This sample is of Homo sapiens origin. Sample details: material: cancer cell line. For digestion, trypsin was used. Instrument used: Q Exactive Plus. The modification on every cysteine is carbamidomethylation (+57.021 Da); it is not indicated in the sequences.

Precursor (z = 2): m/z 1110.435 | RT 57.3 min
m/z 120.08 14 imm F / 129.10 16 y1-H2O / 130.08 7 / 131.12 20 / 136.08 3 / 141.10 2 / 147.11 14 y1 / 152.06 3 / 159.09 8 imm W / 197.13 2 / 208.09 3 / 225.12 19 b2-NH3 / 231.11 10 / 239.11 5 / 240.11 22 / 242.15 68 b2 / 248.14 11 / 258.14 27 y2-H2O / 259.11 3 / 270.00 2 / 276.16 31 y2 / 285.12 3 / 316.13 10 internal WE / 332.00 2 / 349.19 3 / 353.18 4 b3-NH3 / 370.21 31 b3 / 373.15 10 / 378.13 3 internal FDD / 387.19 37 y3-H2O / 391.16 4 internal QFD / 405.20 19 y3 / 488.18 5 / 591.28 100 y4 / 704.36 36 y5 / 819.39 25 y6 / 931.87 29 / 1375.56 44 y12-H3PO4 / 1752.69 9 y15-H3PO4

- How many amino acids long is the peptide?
  Residue count: 18.

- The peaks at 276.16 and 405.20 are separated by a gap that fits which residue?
  The gap equals 129.04 and corresponds to glutamate (E), which has a residue mass of 129.04.

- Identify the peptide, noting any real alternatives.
  IQQFDDGGS[Phospho]DEEDIWEEK
Conf.: 99%

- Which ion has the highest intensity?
  m/z 591.28 is due to y4, that is, the last 4 residues (WEEK), charge 1+.

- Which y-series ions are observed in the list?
  y1, y2, y3, y4, y5 and y6.

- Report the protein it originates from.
  Serine/threonine-protein phosphatase 6 regulatory subunit 3 (PPP6R3, Q5H9R7), residues 609 to 626.